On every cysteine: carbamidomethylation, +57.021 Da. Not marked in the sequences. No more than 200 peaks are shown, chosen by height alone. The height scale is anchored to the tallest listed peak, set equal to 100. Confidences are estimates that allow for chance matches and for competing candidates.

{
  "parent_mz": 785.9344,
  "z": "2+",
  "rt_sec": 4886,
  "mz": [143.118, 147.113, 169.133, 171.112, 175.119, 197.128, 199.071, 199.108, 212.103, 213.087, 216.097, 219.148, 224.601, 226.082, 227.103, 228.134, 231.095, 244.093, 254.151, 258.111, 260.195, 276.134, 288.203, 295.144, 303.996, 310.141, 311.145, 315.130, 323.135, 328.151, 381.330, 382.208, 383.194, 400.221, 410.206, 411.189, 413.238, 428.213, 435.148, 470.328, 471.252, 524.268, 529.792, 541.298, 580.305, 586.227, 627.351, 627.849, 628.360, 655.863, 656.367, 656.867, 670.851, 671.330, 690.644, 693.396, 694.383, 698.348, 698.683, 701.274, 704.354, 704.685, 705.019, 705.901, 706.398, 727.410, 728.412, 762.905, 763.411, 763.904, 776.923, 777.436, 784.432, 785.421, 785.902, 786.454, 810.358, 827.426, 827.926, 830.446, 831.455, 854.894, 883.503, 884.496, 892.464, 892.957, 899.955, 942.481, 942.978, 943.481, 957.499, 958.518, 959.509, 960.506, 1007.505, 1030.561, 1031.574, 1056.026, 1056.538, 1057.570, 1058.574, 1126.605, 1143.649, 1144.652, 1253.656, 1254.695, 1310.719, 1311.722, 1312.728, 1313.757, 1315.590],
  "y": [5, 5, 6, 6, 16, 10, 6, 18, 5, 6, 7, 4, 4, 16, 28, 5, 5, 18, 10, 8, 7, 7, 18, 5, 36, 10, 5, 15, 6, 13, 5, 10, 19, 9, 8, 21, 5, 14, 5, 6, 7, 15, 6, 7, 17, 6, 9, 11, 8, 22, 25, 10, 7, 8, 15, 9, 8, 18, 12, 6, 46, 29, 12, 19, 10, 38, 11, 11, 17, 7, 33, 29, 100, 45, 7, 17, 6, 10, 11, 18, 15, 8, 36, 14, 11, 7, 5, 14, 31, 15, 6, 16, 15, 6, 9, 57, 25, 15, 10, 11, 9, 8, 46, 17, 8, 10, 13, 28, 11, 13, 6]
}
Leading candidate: QEGIIFVGPPSSAIR (99%)
Calculated mass: 1569.8515 Da; Explained intensity: 25%; Bonds covered: 8 of 14; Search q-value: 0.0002; From protein: Methylcrotonoyl-CoA carboxylase subunit alpha, mitochondrial (MCCC1, E1BGC1); Location: 168-182; Species: Bos taurus; Observed mass: 1569.854 Da
Fragment annotation: 175.119 is y1+ | 254.151 is internal VGP | 258.111 is b2+ | 288.203 is y2+ | 315.130 is b3+ | 400.221 is a4+ | 410.206 is b4-H2O+ | 411.189 is b4-NH3+ | 413.238 is internal EGII | 428.213 is b4+ | 524.268 is b5-NH3+ | 541.298 is b5+ | 727.410 is y7+ | 728.412 is y7+ M+1 | 776.923 is precursor-H2O++ | 827.426 is b8-NH3+ | 883.503 is y9+ | 1030.561 is y10+ | 1143.649 is y11+ | 1144.652 is y11+ M+1 | 1313.757 is y13+

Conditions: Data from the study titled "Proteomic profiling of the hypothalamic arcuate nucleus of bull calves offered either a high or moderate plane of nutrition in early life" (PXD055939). Species: Bos taurus. Enzyme: trypsin. Mass spectrometer Q Exactive HF, fragmentation HCD.